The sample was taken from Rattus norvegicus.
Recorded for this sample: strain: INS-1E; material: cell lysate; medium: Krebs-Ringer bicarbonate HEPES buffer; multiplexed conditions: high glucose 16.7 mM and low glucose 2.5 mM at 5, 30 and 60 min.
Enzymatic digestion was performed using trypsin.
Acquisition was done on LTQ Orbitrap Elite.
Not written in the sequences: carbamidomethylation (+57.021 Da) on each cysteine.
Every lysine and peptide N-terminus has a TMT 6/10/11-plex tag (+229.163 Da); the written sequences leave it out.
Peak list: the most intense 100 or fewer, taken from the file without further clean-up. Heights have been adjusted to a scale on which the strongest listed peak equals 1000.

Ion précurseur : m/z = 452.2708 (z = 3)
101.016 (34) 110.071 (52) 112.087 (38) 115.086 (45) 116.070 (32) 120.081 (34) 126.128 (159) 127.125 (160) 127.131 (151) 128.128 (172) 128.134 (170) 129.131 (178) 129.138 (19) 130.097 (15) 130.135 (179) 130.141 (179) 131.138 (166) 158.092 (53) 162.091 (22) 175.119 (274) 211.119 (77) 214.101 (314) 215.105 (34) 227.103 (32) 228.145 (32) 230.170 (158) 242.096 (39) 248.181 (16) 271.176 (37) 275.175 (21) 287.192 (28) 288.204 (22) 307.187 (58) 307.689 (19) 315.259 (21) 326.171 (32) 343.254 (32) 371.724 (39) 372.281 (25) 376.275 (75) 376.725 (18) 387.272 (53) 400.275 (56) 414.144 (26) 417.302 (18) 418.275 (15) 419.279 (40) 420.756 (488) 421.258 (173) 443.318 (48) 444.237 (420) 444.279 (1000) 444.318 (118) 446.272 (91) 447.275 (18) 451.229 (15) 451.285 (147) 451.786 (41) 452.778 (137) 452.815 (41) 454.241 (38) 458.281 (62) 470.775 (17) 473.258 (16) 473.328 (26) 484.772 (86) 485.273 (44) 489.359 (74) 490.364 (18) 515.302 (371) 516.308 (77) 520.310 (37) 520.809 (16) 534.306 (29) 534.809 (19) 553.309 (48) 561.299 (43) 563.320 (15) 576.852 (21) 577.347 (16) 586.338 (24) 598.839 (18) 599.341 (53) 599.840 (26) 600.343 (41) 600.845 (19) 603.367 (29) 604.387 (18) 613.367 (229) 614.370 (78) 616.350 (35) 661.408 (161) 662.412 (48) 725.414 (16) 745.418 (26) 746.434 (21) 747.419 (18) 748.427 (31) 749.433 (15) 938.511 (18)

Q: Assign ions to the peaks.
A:
* 175.119 = y1 +R
* 288.204 = y2 +I
* 387.272 = y3 +V
* 613.367 = y5 +PE
* 307.187 = y5^2
* 420.756 = y7^2 +AR
* 287.192 = b1 +G
* 400.275 = b2 +L
* 515.302 = b3 +D
* 586.338 = b4 +A
* 371.724 = b5^2 +R
* 484.772 = b7^2 +PE
* 534.306 = b8^2 +V
* 158.092 = y1-NH3
* 271.176 = y2-NH3
* 376.725 = y6-NH3^2
* 938.511 = y8-NH3
* 725.414 = b5-NH3
* 372.281 = a2
* 446.272 = prec-H2O^3
* 326.171 = internal PEV
* 454.241 = internal ARPE
* 112.087 = immonium R-NH3
* 230.170 = whole tag
* 126.128 = tag reporter
* 127.125 = tag reporter
* 127.131 = tag reporter
* 128.128 = tag reporter
* 128.134 = tag reporter
* 129.131 = tag reporter
* 129.138 = tag reporter
* 130.135 = tag reporter
* 130.141 = tag reporter
* 131.138 = tag reporter
* 307.689 = y5^2+i
* 421.258 = y7^2+i
* 485.273 = b7^2+i
* 516.308 = b3+i
* 534.809 = b8^2+i
* 614.370 = y5+i

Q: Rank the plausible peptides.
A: GLDARPEVIR (prob. 99%)

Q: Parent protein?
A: Cadherin-1 (Cdh1, Q9R0T4), residues 779 to 788.

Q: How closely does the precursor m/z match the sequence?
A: Taking 452.2717 as the calculated m/z, the error equals -1.9 ppm.

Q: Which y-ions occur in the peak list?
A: y1, y2, y3, y5 and y7.